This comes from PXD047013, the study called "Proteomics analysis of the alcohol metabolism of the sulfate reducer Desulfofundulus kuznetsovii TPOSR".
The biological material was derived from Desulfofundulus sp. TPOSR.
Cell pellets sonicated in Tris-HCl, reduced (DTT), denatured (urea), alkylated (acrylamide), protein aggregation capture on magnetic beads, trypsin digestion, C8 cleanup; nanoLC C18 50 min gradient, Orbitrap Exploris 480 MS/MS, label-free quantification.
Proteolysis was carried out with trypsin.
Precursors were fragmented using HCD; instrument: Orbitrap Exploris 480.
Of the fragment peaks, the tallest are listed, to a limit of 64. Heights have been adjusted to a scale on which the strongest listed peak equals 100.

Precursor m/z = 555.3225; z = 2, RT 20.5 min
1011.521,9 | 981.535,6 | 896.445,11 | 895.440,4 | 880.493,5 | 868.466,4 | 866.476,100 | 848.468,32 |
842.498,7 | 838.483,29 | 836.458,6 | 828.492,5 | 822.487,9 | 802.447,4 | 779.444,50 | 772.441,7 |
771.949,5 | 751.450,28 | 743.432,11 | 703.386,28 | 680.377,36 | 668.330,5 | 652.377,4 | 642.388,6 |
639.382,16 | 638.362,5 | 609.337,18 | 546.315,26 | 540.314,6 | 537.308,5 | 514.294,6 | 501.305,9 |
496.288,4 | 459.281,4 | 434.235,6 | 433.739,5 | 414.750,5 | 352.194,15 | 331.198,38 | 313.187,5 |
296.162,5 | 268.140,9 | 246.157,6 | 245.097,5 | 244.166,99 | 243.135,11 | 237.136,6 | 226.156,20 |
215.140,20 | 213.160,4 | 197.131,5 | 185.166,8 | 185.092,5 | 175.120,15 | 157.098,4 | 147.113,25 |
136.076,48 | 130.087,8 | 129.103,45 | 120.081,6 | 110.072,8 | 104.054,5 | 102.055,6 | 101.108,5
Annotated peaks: 101.108: immonium K | 102.055: immonium E | 129.103: y1-H2O+ | 130.087: y1-NH3+ | 147.113: y1+ | 157.098: internal-SP-CO | 185.092: internal-SP | 185.166: internal-VL-CO | 213.160: internal-VL | 215.140: internal-LE-CO | 226.156: y2-H2O+ | 243.135: internal-LE | 244.166: y2+ | 268.140: b2+ | 313.187: y3-H2O+ | 331.198: y3+ | 433.739: b8++ | 501.305: y5+ | 546.315: parent-H2O++ | 609.337: b5+ | 652.377: a6+ | 680.377: b6+ | 743.432: y7+ | 751.450: a7+ | 779.444: b7+ | 838.483: a8+ | 842.498: y8+ | 848.468: b8-H2O+ | 866.476: b8+
Rank 1: [Gln->pyro-Glu]-QRVLEAVSPK 0.99
Molecular formula: C49H84N14O15 | Calculated mass: 1108.6241 Da | Precursor mass error: +5.8 ppm | Cleavages seen: 7 of 9 | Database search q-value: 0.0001 | Neutral mass: 1108.630 Da | Residues the ladder does not order: Q1-R2, L4-E5